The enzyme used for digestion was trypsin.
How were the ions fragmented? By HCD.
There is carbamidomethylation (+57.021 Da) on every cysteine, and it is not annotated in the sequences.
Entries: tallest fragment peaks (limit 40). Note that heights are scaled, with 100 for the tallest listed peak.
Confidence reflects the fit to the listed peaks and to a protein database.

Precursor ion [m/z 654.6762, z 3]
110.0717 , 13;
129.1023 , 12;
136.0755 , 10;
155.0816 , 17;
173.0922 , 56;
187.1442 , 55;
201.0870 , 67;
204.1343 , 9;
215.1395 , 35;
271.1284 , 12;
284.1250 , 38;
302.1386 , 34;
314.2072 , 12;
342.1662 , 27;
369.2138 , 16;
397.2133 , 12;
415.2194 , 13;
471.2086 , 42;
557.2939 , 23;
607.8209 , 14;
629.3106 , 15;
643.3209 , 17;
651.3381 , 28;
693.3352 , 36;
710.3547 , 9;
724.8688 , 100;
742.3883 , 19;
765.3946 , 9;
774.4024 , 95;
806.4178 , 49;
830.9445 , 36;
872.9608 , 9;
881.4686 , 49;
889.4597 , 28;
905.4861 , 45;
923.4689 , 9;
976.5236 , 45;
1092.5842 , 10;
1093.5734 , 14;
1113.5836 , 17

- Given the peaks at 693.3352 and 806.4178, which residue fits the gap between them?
  That is a gap of 113.0826, so it matches leucine or isoleucine (L/I) (residue mass 113.0841).

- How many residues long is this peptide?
  The peptide is 18 residues long.

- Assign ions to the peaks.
  - 204.1343: y2
- 693.3352: y6
- 806.4178: y7
- 905.4861: y8
- 976.5236: y9
- 1113.5836: y10
- 557.2939: y10 2+
- 607.8209: y11 2+
- 651.3381: y12 2+
- 724.8688: y13 2+
- 774.4024: y14 2+
- 830.9445: y15 2+
- 881.4686: y16 2+
- 201.0870: b2
- 415.2194: b4
- 129.1023: y1-H2O
- 765.3946: y14-H2O 2+
- 872.9608: y16-NH3 2+
- 284.1250: b3-H2O
- 173.0922: a2
- 187.1442: internal-TL-CO
- 215.1395: internal-TL
- 314.2072: internal-TLV
- 110.0717: imm H

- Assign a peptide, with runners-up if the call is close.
  AETLVFSTHAVISMRDGK
Probability: 0.99

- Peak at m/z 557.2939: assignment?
  mz=557.2939; ion=y10 2+; description=the last 10 residues (HAVISMRDGK), charge 2+

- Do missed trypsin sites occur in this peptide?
  Cleavage did not occur after R15; the total is 1.